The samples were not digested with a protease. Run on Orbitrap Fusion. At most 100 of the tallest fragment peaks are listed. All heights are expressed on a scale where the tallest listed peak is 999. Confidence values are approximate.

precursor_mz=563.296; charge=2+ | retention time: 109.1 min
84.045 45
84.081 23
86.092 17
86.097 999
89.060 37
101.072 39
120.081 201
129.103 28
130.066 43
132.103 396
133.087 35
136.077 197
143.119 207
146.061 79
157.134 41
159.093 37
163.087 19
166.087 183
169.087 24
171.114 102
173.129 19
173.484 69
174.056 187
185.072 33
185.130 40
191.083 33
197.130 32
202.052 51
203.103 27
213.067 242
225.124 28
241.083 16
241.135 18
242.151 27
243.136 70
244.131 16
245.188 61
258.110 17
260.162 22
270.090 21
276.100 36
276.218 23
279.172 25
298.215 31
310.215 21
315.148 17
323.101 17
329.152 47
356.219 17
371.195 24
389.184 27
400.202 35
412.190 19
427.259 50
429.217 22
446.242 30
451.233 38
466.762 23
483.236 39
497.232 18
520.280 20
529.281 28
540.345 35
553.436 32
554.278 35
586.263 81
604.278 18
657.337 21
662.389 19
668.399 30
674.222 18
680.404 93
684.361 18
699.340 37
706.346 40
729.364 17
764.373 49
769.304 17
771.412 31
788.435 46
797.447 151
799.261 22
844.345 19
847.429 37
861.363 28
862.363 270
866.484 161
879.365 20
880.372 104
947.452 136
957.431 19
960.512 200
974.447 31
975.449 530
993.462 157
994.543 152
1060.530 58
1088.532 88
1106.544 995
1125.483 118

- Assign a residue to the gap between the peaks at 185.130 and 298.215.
  The interval measures 113.085 and matches leucine or isoleucine (L/I), residue mass 113.084.

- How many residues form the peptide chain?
  Residue count: 9.

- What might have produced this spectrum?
  ALLELQEYF [0.99]

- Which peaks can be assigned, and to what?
  166.09: y1 | 329.15: y2 | 699.34: y5 | 185.13: b2 | 298.22: b3 | 427.26: b4 | 540.35: b5 | 668.40: b6 | 797.45: b7 | 960.51: b8 | 157.13: a2 | 356.22: int. LLE | 371.20: int. ELQ | 84.05: immonium E-18 | 86.10: immonium L/I | 101.07: immonium Q | 120.08: immonium F | 136.08: immonium Y

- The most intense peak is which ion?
  The ion observed at m/z 86.097 is immonium L/I. It represents the immonium ion of leucine or isoleucine.